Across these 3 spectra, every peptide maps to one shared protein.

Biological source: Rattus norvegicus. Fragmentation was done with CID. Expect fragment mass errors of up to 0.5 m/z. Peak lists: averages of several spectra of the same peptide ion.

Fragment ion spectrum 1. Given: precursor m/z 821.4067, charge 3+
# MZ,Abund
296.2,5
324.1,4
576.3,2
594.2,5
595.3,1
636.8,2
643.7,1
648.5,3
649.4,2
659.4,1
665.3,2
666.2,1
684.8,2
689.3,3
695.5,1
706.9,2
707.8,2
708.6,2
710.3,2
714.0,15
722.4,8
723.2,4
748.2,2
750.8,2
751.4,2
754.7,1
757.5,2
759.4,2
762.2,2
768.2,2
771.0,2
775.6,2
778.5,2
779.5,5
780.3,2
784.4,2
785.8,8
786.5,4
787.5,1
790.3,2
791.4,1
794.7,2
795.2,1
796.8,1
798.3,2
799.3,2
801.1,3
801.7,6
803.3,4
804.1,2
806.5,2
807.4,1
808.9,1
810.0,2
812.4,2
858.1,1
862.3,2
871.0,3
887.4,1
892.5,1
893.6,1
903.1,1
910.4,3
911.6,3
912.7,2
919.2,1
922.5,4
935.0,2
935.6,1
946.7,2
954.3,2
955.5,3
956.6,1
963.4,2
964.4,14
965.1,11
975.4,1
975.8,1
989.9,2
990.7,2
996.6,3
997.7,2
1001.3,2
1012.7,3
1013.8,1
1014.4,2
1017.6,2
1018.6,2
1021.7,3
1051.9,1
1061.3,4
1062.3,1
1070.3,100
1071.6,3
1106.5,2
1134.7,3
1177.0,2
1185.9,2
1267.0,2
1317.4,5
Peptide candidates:
1. C(cam)YPNPGSELPLKALVTGAGTC(cam)EK (confidence 99%)
Peak identities: 1070.3 is y21++ | 714.0 is y21+++ or y14-H2O++ | 964.4 is y19++ | 722.4 is y7+ | 779.5 is y15++ | 296.2 is a2+ | 594.2 is y5+ | 922.5 is y9+ | 324.1 is b2+ | 871.0 is b16++ | 689.3 is b6+ | 1021.7 is y20++ | 665.3 is y6+ | 935.0 is b18++ | 595.3 is y5+ 13C | 666.2 is y6+ 13C

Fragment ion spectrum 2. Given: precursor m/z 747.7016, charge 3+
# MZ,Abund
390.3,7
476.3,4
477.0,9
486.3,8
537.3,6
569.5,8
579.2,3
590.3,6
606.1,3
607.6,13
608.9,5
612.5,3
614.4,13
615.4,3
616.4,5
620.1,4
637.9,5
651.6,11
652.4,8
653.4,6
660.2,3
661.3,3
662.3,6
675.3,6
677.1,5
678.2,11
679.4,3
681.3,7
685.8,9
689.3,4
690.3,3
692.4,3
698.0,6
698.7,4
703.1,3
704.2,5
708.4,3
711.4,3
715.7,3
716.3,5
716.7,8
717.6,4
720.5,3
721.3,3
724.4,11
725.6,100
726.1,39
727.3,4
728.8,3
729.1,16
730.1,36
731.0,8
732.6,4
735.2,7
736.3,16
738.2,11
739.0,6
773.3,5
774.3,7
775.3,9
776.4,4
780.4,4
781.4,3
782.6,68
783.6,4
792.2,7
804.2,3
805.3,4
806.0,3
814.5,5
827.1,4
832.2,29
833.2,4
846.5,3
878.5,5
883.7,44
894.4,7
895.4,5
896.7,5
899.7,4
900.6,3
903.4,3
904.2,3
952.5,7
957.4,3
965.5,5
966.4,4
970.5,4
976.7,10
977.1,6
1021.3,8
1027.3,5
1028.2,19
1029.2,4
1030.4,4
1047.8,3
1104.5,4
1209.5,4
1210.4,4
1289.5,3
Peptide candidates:
1. GECWCVNPNTGKPIQGAPTIR (confidence 99%)
Peak identities: 725.6 is y14++ | 782.6 is y15++ | 883.7 is y17++ | 832.2 is y16++ | 1028.2 is y19++ | 729.1 is y20+++ | 614.4 is y6+ | 678.2 is b6+ | 651.6 is y18+++ | 724.4 is y7-H2O+ | 976.7 is y18++ | 477.0 is y9++ | 775.3 is b7-NH3+ | 569.5 is y11++ | 486.3 is y4+ | 792.2 is b7+ | 952.5 is y9+ | 476.3 is b4+ | 776.4 is b7-NH3+ 13C | 1104.5 is b10+ | 1289.5 is b12+ | 579.2 is b5+ | 615.4 is y6+ 13C

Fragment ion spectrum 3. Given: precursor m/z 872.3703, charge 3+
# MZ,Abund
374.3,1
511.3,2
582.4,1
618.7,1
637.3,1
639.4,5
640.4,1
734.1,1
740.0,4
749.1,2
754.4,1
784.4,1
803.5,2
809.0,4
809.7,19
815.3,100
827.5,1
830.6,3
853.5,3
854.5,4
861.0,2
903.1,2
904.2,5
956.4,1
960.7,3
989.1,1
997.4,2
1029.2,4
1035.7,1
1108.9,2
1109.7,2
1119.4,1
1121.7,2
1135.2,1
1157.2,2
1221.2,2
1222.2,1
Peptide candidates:
1. GDPEC(cam)HLFYNEQQENDGAHAQR (confidence 99%)
Peak identities: 815.3 is y20+++ | 809.7 is b13++ or y20-NH3+++ | 639.4 is y6+ | 904.2 is y15++ | 1029.2 is y17++ | 830.6 is y14++ | 853.5 is y21+++ | 960.7 is y16++ | 1108.9 is y18++ | 1121.7 is b19++ | 511.3 is y4+ | 640.4 is y6+ 13C

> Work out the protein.
Insulin-like growth factor-binding protein 2 (Igfbp2, P12843).

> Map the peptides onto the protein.
CYPNPGSELPLKALVTGAGTCEK (95-117), GECWCVNPNTGKPIQGAPTIR (260-280), GDPECHLFYNEQQENDGAHAQR (281-302).

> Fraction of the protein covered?
22% coverage, from 66 of 304 residues.